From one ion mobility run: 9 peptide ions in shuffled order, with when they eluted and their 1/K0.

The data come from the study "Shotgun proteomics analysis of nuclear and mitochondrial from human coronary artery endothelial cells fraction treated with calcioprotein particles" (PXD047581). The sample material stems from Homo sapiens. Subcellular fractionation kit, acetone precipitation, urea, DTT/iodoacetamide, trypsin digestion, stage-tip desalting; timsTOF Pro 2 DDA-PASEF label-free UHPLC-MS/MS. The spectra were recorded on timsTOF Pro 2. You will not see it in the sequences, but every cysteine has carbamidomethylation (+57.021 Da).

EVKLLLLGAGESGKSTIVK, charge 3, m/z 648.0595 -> 1/K0 0.970, RT 32.0 min
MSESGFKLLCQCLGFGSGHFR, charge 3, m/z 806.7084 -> 1/K0 1.040, RT 40.5 min
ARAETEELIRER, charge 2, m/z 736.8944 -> 1/K0 0.991, RT 10.7 min
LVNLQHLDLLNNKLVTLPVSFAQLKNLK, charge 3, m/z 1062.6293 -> 1/K0 1.300, RT 50.3 min
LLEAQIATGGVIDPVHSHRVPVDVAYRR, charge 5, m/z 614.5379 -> 1/K0 0.938, RT 32.6 min
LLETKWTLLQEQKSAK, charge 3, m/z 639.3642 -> 1/K0 0.912, RT 26.0 min
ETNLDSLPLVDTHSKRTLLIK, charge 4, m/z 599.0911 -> 1/K0 0.860, RT 33.2 min
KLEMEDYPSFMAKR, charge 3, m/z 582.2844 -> 1/K0 0.872, RT 25.4 min
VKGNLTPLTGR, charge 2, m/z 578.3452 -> 1/K0 0.890, RT 12.8 min